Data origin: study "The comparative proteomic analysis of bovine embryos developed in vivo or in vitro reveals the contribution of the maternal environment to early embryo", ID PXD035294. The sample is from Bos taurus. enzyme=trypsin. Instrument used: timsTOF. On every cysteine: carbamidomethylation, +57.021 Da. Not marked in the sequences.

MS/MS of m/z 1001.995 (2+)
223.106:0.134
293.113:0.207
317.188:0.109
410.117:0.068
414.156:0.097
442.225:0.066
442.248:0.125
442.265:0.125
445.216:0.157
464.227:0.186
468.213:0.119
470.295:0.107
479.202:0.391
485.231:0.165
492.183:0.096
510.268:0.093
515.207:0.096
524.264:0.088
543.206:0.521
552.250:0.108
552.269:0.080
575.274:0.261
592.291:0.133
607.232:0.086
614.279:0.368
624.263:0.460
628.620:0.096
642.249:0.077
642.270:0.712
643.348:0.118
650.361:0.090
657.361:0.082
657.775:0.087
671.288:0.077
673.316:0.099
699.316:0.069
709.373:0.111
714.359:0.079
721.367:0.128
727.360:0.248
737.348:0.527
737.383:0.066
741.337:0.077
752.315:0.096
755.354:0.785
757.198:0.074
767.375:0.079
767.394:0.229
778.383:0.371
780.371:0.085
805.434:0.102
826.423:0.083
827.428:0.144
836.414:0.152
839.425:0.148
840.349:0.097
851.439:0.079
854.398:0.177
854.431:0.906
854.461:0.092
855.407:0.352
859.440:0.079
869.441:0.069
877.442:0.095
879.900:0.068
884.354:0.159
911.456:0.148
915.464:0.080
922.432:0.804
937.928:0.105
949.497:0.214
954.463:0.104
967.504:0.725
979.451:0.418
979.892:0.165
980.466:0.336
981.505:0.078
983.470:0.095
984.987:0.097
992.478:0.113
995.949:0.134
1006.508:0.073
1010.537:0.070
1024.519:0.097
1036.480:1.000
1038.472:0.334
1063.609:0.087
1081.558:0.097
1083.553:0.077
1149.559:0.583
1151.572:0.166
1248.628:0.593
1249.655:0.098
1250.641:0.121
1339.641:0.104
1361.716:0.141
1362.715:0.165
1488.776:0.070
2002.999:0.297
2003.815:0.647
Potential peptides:
1. SYYEVLVLGGGSGGISM(ox)AAR, probability 99%
Backbone bonds with an ion: 13 of 19 | Precursor neutral mass: 2001.975 Da | Order taken from the database: S1-Y3, G11-S12, I15-S16, A18-R20
Fragment matches: 223.106 a2, 293.113 internal YE, 317.188 y3, 414.156 b3, 464.227 y4, 515.207 a4, 543.206 b4, 575.274 y13++, 614.279 a5, 624.263 b5-H2O, 642.270 b5, 657.361 y7-CH4SO, 721.367 y7, 727.360 a6, 737.348 b6-H2O, 755.354 b6, 778.383 y8, 826.423 a7, 836.414 b7-H2O, 854.431 b7, 922.432 y10, 949.497 b8-H2O, 967.504 b8, 979.451 y11, 1006.508 b9-H2O, 1024.519 b9, 1036.480 y12, 1081.558 b10, 1149.559 y13, 1248.628 y14, 1339.641 b14, 1361.716 y15, 1362.715 y15 iso1